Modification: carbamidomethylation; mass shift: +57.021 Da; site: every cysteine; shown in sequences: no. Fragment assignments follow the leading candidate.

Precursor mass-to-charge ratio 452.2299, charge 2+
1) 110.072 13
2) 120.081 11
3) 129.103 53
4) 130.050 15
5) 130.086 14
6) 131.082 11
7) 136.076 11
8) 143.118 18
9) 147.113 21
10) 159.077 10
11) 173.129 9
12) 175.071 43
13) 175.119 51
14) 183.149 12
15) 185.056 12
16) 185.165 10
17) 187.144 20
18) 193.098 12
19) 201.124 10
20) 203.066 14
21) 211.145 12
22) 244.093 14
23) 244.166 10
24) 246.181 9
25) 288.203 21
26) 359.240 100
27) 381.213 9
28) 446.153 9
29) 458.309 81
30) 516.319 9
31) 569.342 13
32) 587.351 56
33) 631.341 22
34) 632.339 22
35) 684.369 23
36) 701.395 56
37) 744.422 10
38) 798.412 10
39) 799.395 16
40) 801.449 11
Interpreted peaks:
ion	m/z
y1	175.119
y2	288.203
y3	359.240
y4	458.309
y5	587.351
y6	701.395
b2	203.066
b4	446.153
y5-H2O	569.342
y6-NH3	684.369
b2-H2O	185.056
a2	175.071
int(NE)	244.093
Candidate peptides:
1. DSNEVAIR | 99%
Mods: none | Molecular formula: C36H62N12O15 | Precursor error: -0.6 ppm | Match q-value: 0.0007 | Protein match: Multifunctional protein URA2 (URA2, P07259) | Neutral mass: 902.445 Da | Cleavage: one end was not made by the enzyme

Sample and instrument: The sample was obtained from Saccharomyces cerevisiae. Experimental condition: material: affinity-purified protein complexes from cell lysate; medium: YPD rich medium; time: grown to OD600 1.0; extract: anti-FLAG or IgG bead affinity purification, on-bead trypsin digest. Protease: trypsin. Spectra from Q Exactive HF, fragmentation method HCD.